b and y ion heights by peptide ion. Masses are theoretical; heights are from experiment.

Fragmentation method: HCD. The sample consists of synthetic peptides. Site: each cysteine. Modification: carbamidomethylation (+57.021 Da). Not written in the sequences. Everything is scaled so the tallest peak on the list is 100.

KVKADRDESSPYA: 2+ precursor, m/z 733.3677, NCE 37
228.1707: 22% b(2)
253.1183: 48% y(2)
350.1711: 100% y(3)
356.2656: 8% b(3)
515.2698: 10% b(9)^2
558.7858: 40% b(10)^2
607.3122: 48% b(11)^2
619.7860: 8% y(11)^2
688.8439: 18% b(12)^2
813.4577: 14% b(7)
924.4058: 26% y(8)
942.5003: 14% b(8)
1029.5323: 10% b(9)
1039.4327: 20% y(9)
1110.4698: 66% y(10)
1116.5643: 54% b(10)
1238.5648: 94% y(11)
1337.6332: 26% y(12)

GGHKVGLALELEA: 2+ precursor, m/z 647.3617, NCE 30
219.0975: 12% y(2)
252.1091: 9% b(3)
332.1816: 9% y(3)
360.7112: 5% b(8)^2
380.2041: 7% b(4)
417.2532: 24% b(9)^2
479.2725: 9% b(5)
481.7745: 100% b(10)^2
536.2939: 2% b(6)
538.3166: 45% b(11)^2
602.8379: 30% b(12)^2
649.3780: 13% b(7)
720.4152: 19% b(8)
833.4992: 19% b(9)
962.5418: 42% b(10)
1075.6259: 13% b(11)

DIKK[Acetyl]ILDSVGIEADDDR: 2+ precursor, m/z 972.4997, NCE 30
175.1190: 25% y(1)
229.1183: 3% b(2)
290.1459: 42% y(2)
357.2133: 12% b(3)
405.1729: 19% y(3)
520.1998: 7% y(4)
527.3188: 72% b(4)
591.2369: 15% y(5)
640.4028: 55% b(5)
720.2795: 23% y(6)
753.4869: 21% b(6)
833.3635: 10% y(7)
858.4442: 58% y(15)^2
868.5139: 17% b(7)
890.3850: 71% y(8)
914.9862: 18% y(16)^2
955.5459: 6% b(8)
989.4534: 23% y(9)
1054.6143: 4% b(9)
1076.4855: 74% y(10)
1191.5125: 73% y(11)
1304.5964: 100% y(12)
1417.6805: 76% y(13)
1587.7860: 36% y(14)

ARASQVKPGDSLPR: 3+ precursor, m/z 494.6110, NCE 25
371.1981: 100% y(7)^2
371.2219: 4% b(7)^2
419.7483: 12% b(8)^2
435.2456: 8% y(8)^2
472.2878: 15% y(4)
505.7725: 19% b(10)^2
514.2732: 19% b(5)
587.3148: 4% y(5)
613.3416: 100% b(6)
627.8437: 4% y(12)^2
644.3362: 12% y(6)
741.3890: 100% y(7)
741.4366: 19% b(7)

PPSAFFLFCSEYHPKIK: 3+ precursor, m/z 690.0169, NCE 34
147.1128: 55% y(1)
195.1128: 7% b(2)
260.1969: 27% y(2)
282.1448: 13% b(3)
353.1819: 24% b(4)
388.2918: 13% y(3)
393.2371: 6% y(6)^2
485.3446: 100% y(4)
500.2504: 44% b(5)
581.2897: 10% y(9)^2
622.4035: 15% y(5)
647.3188: 64% b(6)
654.8239: 7% y(10)^2
760.4028: 67% b(7)
784.9001: 7% y(12)^2
785.4669: 17% y(6)
858.4343: 6% y(13)^2
907.4713: 16% b(8)
914.5094: 11% y(7)
937.4689: 6% y(15)^2
1001.5414: 37% y(8)
1161.5721: 29% y(9)
1283.5765: 8% b(11)
1308.6405: 16% y(10)
1421.7246: 8% y(11)

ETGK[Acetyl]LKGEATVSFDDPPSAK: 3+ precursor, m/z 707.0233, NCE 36
147.1128: 4% y(1)
218.1499: 2% y(2)
231.0975: 1% b(2)
305.1819: 3% y(3)
402.2347: 14% y(4)
458.2245: 3% b(4)
499.2875: 100% y(5)
571.3086: 3% b(5)
614.3144: 6% y(6)
729.3414: 7% y(7)
756.4250: 1% b(7)
876.4098: 5% y(8)
885.4677: 3% b(8)
956.5048: 3% b(9)
963.4418: 12% y(9)
1057.5524: 3% b(10)
1062.5103: 3% y(10)